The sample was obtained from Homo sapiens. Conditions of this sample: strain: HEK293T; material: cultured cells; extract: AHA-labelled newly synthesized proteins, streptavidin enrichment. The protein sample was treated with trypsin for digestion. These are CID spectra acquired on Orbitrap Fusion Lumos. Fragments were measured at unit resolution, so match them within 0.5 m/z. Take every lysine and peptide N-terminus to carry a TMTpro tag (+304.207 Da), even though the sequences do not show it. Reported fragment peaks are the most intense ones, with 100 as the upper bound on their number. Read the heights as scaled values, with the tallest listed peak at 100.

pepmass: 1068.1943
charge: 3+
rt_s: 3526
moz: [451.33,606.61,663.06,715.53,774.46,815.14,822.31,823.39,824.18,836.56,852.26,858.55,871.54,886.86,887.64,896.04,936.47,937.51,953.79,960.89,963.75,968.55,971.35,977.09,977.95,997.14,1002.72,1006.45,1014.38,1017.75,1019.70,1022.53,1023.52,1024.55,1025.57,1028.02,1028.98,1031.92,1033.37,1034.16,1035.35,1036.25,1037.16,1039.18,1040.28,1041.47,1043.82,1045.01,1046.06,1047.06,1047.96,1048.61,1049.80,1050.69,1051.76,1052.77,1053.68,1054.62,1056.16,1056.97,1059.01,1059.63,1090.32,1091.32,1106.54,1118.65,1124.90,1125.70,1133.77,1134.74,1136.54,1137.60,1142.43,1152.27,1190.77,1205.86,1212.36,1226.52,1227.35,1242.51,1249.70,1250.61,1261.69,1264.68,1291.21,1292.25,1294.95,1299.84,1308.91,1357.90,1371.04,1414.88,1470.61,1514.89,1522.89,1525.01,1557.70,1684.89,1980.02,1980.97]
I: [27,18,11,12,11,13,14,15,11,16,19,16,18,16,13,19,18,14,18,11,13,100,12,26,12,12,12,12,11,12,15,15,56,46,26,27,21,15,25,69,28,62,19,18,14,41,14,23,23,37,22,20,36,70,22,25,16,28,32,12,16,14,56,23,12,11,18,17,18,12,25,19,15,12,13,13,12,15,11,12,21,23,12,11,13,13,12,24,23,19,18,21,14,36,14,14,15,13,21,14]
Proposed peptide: GHADSVTGLSLSSEGSYLLSNAM[Oxidation]DNTVR picked at isotope +1 (confidence 0.40) or GHADSVTGLSLSSEGSYLLSN[Deamidated]AM[Oxidation]DNTVR (confidence 0.15)
Fragment annotation (top candidate):
b12^2 715.53
y7 822.31
b14^2 823.39
b15^2 852.26
b6 871.54
y8 936.47
b17^2 977.09
y9-17 1006.45
y9 1023.52
y9 iso1 1024.55
b19^2 1090.32
b20^2 1133.77
y10 1136.54
y10 iso1 1137.60
b9 1142.43
b21^2 1190.77
y11 1249.70
b23^2 1299.84